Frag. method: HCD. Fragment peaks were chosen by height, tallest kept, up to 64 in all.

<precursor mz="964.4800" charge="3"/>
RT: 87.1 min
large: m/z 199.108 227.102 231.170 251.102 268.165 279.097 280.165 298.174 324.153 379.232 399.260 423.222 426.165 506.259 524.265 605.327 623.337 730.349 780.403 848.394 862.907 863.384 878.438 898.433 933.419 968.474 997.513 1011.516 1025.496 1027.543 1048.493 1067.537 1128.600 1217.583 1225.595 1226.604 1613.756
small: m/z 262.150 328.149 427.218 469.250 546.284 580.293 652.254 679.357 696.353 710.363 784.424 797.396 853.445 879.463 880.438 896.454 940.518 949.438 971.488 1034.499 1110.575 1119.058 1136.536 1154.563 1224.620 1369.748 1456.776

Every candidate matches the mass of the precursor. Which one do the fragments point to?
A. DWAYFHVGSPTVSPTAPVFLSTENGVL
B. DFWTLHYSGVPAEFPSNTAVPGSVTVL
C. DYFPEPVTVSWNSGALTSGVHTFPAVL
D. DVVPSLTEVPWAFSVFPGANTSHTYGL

Choice C (DYFPEPVTVSWNSGALTSGVHTFPAVL).

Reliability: confident, 99%
Ion assignments: b2 279.097 | a2 251.102 | int. PE 227.102 | y4 399.260 | int. PEPV 423.222 | b3 426.165 | y2 231.170 | int. PAV 268.165 | y11 1128.600 | int. PEPVTV 623.337 | int. PE-28 199.108 | int. PVT 298.174 | int. PVT-18 280.165 | b9 1048.493 | y10 1027.543 | int. PEP 324.153 | b7 848.394 | b5 652.254 | y14 1369.748 | b8 949.438 | y11-18 1110.575 | int. EPVT 427.218 | y15 1456.776 | y24-18^2 1224.620 | y9 940.518 | y7 784.424